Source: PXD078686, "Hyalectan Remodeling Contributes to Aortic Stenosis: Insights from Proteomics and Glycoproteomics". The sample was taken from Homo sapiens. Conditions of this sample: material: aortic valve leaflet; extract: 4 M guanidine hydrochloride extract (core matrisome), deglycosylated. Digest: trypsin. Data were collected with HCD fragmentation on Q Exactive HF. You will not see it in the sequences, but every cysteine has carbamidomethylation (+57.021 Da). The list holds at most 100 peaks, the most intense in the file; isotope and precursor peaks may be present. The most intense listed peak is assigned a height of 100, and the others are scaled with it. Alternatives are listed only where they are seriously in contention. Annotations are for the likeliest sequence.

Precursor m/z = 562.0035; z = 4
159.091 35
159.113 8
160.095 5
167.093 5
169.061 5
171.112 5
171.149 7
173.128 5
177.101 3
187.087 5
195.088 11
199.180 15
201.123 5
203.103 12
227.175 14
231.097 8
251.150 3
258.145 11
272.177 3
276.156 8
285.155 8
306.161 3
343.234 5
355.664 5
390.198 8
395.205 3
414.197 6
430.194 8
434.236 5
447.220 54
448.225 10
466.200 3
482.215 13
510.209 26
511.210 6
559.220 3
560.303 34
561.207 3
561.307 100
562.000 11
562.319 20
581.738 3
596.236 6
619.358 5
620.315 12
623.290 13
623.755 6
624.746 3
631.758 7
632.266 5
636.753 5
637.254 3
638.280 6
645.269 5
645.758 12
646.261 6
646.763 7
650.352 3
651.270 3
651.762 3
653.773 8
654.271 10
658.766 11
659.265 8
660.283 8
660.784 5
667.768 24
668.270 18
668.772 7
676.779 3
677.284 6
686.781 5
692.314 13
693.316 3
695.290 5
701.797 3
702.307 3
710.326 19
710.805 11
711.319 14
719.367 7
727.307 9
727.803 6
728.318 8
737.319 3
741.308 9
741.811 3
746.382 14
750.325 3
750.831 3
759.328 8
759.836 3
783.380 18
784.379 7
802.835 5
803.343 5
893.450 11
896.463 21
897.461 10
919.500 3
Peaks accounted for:
447.220 → y4
159.091 → imm. W
560.303 → y5
510.209 → b5-18
667.768 → b13-18(2+)
710.326 → b7-18
668.270 → b13-18(2+) M+1
746.382 → y6
623.290 → b6-18
203.103 → TT internal
710.805 → y12(2+)
893.450 → y7
562.000 → precursor(4+)
195.088 → GH internal
258.145 → y2-18
448.225 → y4 M+1
741.308 → b14-18(2+)
660.283 → y11(2+)
390.198 → y3
430.194 → y4-17
759.328 → y13(2+)
276.156 → y2
285.155 → LGN internal
668.772 → b13-18(2+) M+2
414.197 → LGNE internal
511.210 → b5-18 M+1
660.784 → y11(2+) M+1
173.128 → LS-28 internal
201.123 → LS internal
171.112 → LG internal
187.087 → y3-17(2+)
160.095 → imm. W M+1
355.664 → b7-18(2+)
169.061 → b2-18
167.093 → GH-28 internal
251.150 → HL internal
651.762 → y11-17(2+)
651.270 → y11-18(2+)
676.779 → b13(2+)
759.836 → y13(2+) M+1
741.811 → b14-18(2+) M+1
750.325 → y13-18(2+)
701.797 → y12-18(2+)
395.205 → GHLS internal
750.831 → y13-18(2+) M+1
Peptide call: EGFGHLSPTGTTEFWLGNEK plus a calcium ion in place of two protons (+37.947 Da), site not determined - strong, 90%